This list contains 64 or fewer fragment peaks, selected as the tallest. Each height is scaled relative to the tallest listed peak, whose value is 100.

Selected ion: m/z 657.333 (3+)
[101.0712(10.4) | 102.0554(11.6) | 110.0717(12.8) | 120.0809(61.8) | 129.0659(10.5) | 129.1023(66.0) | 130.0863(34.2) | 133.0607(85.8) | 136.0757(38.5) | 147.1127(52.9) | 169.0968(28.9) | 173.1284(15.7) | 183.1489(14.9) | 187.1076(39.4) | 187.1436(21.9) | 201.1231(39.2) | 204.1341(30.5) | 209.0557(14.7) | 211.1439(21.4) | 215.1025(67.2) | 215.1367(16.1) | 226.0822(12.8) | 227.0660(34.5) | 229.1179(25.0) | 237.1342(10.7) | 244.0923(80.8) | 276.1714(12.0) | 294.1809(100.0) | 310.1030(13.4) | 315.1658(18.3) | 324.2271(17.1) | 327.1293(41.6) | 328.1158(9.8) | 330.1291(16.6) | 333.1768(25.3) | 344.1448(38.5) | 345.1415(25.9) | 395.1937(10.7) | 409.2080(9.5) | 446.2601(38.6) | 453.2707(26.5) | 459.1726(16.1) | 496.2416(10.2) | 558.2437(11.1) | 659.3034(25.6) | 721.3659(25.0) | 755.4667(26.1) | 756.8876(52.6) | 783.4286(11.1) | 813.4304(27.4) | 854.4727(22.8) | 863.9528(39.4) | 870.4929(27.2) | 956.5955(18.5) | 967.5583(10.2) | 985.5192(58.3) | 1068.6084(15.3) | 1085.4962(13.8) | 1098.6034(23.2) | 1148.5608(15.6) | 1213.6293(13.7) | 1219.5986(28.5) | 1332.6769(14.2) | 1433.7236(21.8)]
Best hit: DQTLASLRPTLDYSDFK
Confidence in the match: 99%
Chemical formula: C87H136N22O30
Matched intensity: 43%
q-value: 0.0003
Taxon: Drosophila melanogaster
Measured neutral mass: 1968.977 Da
Residues whose order the peaks leave open: D1-Q2, S6-D12
Peak annotations:
[101.0712(10.4) <imm(Q)> | 102.0554(11.6) <none> | 110.0717(12.8) <none> | 120.0809(61.8) <imm(F)> | 129.0659(10.5) <none> | 129.1023(66.0) <y1-H2O> | 130.0863(34.2) <y1-NH3> | 133.0607(85.8) <none> | 136.0757(38.5) <imm(Y)> | 147.1127(52.9) <y1> | 169.0968(28.9) <none> | 173.1284(15.7) <none> | 183.1489(14.9) <none> | 187.1076(39.4) <none> | 187.1436(21.9) <none> | 201.1231(39.2) <none> | 204.1341(30.5) <none> | 209.0557(14.7) <none> | 211.1439(21.4) <none> | 215.1025(67.2) <none> | 215.1367(16.1) <none> | 226.0822(12.8) <b2-H2O> | 227.0660(34.5) <b2-NH3> | 229.1179(25.0) <none> | 237.1342(10.7) <none> | 244.0923(80.8) <b2> | 276.1714(12.0) <y2-H2O> | 294.1809(100.0) <y2> | 310.1030(13.4) <none> | 315.1658(18.3) <none> | 324.2271(17.1) <none> | 327.1293(41.6) <b3-H2O> | 328.1158(9.8) <b3-NH3> | 330.1291(16.6) <none> | 333.1768(25.3) <none> | 344.1448(38.5) <none> | 345.1415(25.9) <b3> | 395.1937(10.7) <none> | 409.2080(9.5) <y3> | 446.2601(38.6) <none> | 453.2707(26.5) <none> | 459.1726(16.1) <none> | 496.2416(10.2) <y4> | 558.2437(11.1) <none> | 659.3034(25.6) <y5> | 721.3659(25.0) <y12++> | 755.4667(26.1) <none> | 756.8876(52.6) <y13++> | 783.4286(11.1) <none> | 813.4304(27.4) <y14++> | 854.4727(22.8) <none> | 863.9528(39.4) <y15++> | 870.4929(27.2) <none> | 956.5955(18.5) <none> | 967.5583(10.2) <none> | 985.5192(58.3) <none> | 1068.6084(15.3) <none> | 1085.4962(13.8) <none> | 1098.6034(23.2) <none> | 1148.5608(15.6) <none> | 1213.6293(13.7) <none> | 1219.5986(28.5) <none> | 1332.6769(14.2) <none> | 1433.7236(21.8) <none>]

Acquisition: This sample is of Drosophila melanogaster origin. Enzyme used for proteolysis: trypsin. How were the spectra acquired? On Q Exactive, using HCD.